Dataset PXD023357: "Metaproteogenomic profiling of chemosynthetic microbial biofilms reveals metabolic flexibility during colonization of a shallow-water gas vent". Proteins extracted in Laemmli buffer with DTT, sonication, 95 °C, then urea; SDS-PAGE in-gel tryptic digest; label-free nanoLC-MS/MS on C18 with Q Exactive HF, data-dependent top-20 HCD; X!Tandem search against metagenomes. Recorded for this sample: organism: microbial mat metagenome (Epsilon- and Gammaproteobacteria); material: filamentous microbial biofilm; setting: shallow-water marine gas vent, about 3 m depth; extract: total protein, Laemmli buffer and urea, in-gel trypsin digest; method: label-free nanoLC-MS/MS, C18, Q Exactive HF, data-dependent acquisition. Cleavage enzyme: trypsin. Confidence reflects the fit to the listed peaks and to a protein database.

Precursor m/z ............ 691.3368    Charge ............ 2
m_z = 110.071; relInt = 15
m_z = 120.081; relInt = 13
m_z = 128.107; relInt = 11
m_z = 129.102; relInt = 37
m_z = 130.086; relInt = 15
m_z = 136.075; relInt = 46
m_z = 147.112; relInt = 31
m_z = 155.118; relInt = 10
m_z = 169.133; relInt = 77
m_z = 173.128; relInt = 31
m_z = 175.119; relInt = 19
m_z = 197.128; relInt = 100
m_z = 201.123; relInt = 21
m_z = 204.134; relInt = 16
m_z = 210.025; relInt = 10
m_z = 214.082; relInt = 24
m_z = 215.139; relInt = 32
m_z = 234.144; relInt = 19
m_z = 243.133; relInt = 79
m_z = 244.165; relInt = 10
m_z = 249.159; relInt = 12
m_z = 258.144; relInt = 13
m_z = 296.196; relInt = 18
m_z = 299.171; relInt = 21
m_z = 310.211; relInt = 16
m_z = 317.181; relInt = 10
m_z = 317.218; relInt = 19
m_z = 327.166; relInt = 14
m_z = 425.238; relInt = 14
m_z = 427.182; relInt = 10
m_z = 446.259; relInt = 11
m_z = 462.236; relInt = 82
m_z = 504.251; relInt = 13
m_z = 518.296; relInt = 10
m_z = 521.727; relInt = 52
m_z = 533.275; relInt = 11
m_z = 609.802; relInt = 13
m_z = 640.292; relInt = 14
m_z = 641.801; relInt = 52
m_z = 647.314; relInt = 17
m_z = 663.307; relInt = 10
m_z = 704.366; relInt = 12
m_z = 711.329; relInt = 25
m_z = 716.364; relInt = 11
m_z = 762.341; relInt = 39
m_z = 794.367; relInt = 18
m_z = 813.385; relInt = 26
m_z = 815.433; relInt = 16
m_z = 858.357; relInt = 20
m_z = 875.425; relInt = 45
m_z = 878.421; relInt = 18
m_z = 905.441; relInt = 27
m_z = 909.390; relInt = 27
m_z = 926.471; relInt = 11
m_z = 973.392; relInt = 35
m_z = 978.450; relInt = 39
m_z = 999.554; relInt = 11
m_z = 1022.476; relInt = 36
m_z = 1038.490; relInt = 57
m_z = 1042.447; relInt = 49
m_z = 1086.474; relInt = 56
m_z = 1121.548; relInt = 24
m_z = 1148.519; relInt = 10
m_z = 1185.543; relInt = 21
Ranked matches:
1. VPVLDM[+15.9949]ASNYEK	very high, 99%
PTMs: oxidation on M6; Monoisotopic mass: 1380.6595 Da; Intensity explained: 42%; Cleavages seen: 8 of 11; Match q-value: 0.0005; Precursor neutral mass: 1380.659 Da; Residues the ladder does not order: S8-E11
Fragment annotation: y1-18 129.102, y1-17 130.086, Y immonium 136.075, y1 147.112, a2 169.133, b2 197.128, y2-18 258.144, b3 296.196, int. PVL 310.211, int. PVLD 425.238, y11-64(2+) 609.802, y5 640.292, y11(2+) 641.801, y6 711.329, y7-64 794.367, y7 858.357, y8-64 909.390, y8 973.392, y9-64 1022.476, y9 1086.474, y10-64 1121.548, y10 1185.543